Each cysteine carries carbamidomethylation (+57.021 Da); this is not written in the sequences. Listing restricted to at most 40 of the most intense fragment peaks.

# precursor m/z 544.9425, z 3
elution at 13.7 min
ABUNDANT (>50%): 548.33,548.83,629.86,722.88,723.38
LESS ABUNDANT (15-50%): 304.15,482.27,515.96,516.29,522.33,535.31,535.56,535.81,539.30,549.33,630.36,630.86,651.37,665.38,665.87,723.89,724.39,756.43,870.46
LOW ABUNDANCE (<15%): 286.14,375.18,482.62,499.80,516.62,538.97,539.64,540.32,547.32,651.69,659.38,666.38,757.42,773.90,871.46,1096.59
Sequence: STDAYPKNPHLRAY
Confidence in the match: very strong, 99%
Mods: none
Formula: C73H109N21O22
Precursor error: +0.0 ppm
Matched intensity: 49%
Bond coverage: 10 of 13
Termini: one end was not made by the enzyme
Ions assigned: 522.33 y4 | 659.38 y5 | 756.43 y6 | 870.46 y7 | 499.80 y8^2+ | 548.33 y9^2+ | 629.86 y10^2+ | 665.38 y11^2+ | 722.88 y12^2+ | 482.27 y12^3+ | 515.96 y13^3+ | 304.15 b3 | 375.18 b4 | 286.14 b3-H2O | 547.32 b10-H2O^2+ | 538.97 parent-H2O^3+ | 757.42 y6 M+1 | 871.46 y7 M+1

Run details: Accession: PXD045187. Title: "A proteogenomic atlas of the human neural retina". The sample was prepared from Homo sapiens. Recorded for this sample: material: neural retina; clinical group: healthy (no visual impairment). Digested with chymotrypsin. The instrument was timsTOF Pro 2. The fragment scans are low resolution (about ±0.5 m/z).